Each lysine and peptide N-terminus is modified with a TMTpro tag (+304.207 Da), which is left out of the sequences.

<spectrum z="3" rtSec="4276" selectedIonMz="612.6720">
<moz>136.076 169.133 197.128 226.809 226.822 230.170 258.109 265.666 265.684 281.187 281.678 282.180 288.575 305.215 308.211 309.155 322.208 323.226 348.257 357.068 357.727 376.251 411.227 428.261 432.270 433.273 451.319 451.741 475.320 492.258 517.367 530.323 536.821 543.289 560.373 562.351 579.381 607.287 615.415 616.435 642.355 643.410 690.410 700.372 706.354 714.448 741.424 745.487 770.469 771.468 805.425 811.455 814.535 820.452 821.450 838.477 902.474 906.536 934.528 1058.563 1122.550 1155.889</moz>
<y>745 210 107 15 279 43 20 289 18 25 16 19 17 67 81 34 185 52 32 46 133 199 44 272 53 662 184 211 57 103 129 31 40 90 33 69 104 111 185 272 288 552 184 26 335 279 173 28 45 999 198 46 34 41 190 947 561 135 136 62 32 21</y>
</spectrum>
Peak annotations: 136.076: imm. Y | 169.133: int(PV-CO) | 197.128: int(PV) | 282.180: int(PLA) | 305.215: intact tag | 348.257: a1 | 376.251: b1 | 411.227: int(PVVD) | 428.261: y4-CH4SO | 433.273: b2 | 451.741: y8²⁺ | 492.258: y4 | 530.323: b3 | 543.289: y5-CH4SO | 607.287: y5 | 615.415: a4 | 642.355: y6-CH4SO | 643.410: b4 | 706.354: y6 | 714.448: b5 | 741.424: y7-CH4SO | 771.468: b6 | 805.425: y7 | 838.477: y8-CH4SO | 902.474: y8 | 906.536: a7 | 934.528: b7 | 1058.563: y10-CH4SO | 1122.550: y10
Match: AGPLAGYPVVDM[+15.9949]GIR
Match confidence: 0.99
Next best: n/a
Formula: C76[13C]7H135N19[15N]2O23S | Precursor mass error: +0.3 ppm | Cleavages seen: 11 of 14 | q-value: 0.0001 | Residues the ladder does not order: M12-R15

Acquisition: The protein sample was treated with trypsin for digestion. MS used: Orbitrap Fusion Lumos.